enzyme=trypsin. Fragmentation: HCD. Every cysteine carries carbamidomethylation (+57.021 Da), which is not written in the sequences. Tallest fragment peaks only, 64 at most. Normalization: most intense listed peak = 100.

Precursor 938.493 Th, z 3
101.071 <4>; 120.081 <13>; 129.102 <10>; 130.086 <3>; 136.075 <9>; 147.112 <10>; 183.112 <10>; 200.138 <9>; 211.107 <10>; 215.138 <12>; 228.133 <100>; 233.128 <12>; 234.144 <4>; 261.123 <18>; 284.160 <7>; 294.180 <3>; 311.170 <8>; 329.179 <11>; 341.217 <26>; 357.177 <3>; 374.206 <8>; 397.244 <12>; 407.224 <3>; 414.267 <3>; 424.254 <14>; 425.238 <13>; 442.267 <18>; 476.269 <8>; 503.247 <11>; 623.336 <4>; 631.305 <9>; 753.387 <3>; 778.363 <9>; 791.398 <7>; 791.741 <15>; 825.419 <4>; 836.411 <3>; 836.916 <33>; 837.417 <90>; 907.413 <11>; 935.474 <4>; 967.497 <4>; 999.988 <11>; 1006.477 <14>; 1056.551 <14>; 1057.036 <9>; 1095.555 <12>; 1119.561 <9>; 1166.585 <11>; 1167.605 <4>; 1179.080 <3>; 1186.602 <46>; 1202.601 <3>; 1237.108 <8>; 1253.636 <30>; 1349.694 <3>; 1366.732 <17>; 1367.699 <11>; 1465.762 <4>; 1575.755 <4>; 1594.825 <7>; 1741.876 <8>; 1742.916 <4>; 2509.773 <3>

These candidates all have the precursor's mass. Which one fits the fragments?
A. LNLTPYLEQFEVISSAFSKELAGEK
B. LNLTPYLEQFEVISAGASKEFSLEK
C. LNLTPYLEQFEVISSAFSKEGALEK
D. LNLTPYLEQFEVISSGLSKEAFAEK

Best fit: B

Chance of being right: 99%
Labelled peaks: 101.07 = Q immonium, 120.08 = F immonium, 129.10 = y(1)-H2O, 130.09 = y(1)-NH3, 136.08 = Y immonium, 147.11 = y(1), 200.14 = a(2), 211.11 = b(2)-NH3, 215.14 = int(LT), 228.13 = b(2), 233.13 = int(PY-CO), 261.12 = int(PY), 311.17 = int(NLT-H2O), 329.18 = int(NLT), 341.22 = b(3), 374.21 = int(PYL), 414.27 = a(4), 424.25 = b(4)-H2O, 425.24 = b(4)-NH3, 442.27 = b(4), 476.27 = y(4), 503.25 = int(PYLE), 623.34 = y(5), 631.31 = int(PYLEQ), 935.47 = y(17)²⁺, 967.50 = y(8), 999.99 = y(18)²⁺, 1056.55 = y(19)²⁺, 1095.56 = y(10), 1166.59 = y(11), 1186.60 = y(21)²⁺, 1202.60 = b(10)-NH3, 1237.11 = y(22)²⁺, 1253.64 = y(12), 1349.69 = y(13)-NH3, 1366.73 = y(13), 1465.76 = y(14), 1594.83 = y(15), 1741.88 = y(16)